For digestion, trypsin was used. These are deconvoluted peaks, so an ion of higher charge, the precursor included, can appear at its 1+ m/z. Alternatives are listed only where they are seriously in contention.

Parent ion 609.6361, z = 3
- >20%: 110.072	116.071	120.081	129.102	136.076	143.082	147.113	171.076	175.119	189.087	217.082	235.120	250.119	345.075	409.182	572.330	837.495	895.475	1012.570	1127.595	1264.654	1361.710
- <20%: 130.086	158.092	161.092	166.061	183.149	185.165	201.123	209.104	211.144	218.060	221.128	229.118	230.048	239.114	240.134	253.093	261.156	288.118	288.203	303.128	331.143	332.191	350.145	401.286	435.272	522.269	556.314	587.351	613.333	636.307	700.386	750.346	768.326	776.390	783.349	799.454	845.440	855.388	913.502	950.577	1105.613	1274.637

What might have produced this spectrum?
  STNYPHDVNVQHFLR (very strong)

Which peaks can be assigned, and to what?
110.072 immonium H
120.081 immonium F
136.076 immonium Y
158.092 y(1)-NH3
161.092 a(2)
171.076 b(2)-H2O
175.119 y(1)
189.087 b(2)
235.120 int PH
253.093 int HD
288.203 y(2)
303.128 b(3)
350.145 int PHD
435.272 y(3)
572.330 y(4)
700.386 y(5)
799.454 y(6)
913.502 y(7)
1012.570 y(8)
1127.595 y(9)
1264.654 y(10)
1361.710 y(11)

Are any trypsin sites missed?
Zero missed sites.

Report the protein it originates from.
MDS1 and EVI1 complex locus protein EVI1-A isoform X1 (LOC118271795, A0A9R0EUC3, Spodoptera frugiperda), residues 200 to 214 (other genes whose proteins hold it: 1).

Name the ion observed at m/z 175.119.
The peak at m/z 175.119 is y(1): the last residue (R), charge 1+.

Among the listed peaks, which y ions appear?
y1, y2, y3, y4, y5, y6, y7, y8, y9, y10 and y11.